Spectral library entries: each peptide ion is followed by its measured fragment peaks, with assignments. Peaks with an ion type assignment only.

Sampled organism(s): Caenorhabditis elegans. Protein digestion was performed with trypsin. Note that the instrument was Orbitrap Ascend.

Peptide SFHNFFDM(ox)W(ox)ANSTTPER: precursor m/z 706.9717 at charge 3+
```text
110.071 : 8 <Imm-H>
120.081 : 9 <Imm-F>
175.119 : 12 <y1>
207.113 : 6 <a2>
252.110 : 4 <int(HN)>
263.070 : 5 <int(DM(ox))>
350.117 : 4 <int(M(ox)W(ox))>
354.155 : 5 <b3-H2O>
372.167 : 10 <b3>
384.188 : 7 <y3-NH3>
401.214 : 25 <y3>
448.192 : 4 <b7++>
486.210 : 9 <b4>
502.263 : 16 <y4>
530.247 : 31 <y9-H2O++>
603.311 : 25 <y5>
605.280 : 3 <a5>
622.746 : 9 <b9++>
633.279 : 14 <b5>
649.256 : 4 <b10-H2O++>
658.264 : 12 <b10++>
661.276 : 4 <y11-H2O++>
690.342 : 41 <y6>
701.297 : 4 <parent-NH3+++>
752.350 : 4 <a6>
780.347 : 12 <b6>
786.375 : 8 <y7-H2O>
787.360 : 16 <y7-NH3>
804.385 : 100 <y7>
858.397 : 11 <y8-NH3>
875.422 : 31 <y8>
895.374 : 26 <b7>
978.412 : 4 <b8-CH4SO>
1025.389 : 3 <b8-NH3>
1042.408 : 27 <b8>
1059.488 : 11 <y9-H2O>
1077.497 : 9 <y9>
1244.486 : 6 <b9>
1315.519 : 3 <b10>
```
Reliability: 0.90

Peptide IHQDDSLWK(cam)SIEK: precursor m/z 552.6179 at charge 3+
```text
110.071 : 31 <Imm-H>
129.102 : 21 <y1-H2O>
130.086 : 19 <y1-NH3>
147.113 : 29 <y1>
159.092 : 43 <Imm-W>
175.071 : 19 <int(DS-CO)>
203.066 : 10 <int(DS)>
223.155 : 14 <a2>
251.150 : 61 <b2>
258.144 : 11 <y2-H2O>
266.125 : 7 <int(HQ)>
276.156 : 12 <y2>
372.204 : 6 <int(WK(cam))>
379.206 : 8 <b3>
424.237 : 22 <y6++>
476.272 : 34 <y4>
480.779 : 7 <y7++>
514.923 : 100 <y12+++>
524.293 : 11 <y8++>
546.614 : 13 <parent-H2O+++>
546.946 : 16 <parent-NH3+++>
609.265 : 8 <b5>
639.323 : 8 <y10++>
661.389 : 41 <y5>
678.284 : 17 <b6-H2O>
694.344 : 22 <y11-H2O++>
694.840 : 51 <y11-NH3++>
696.292 : 30 <b6>
703.352 : 36 <y11++>
755.369 : 15 <b12++>
762.869 : 8 <y12-H2O++>
771.882 : 18 <y12++>
791.369 : 8 <b7-H2O>
809.380 : 24 <b7>
847.466 : 50 <y6>
```
Reliability: 0.90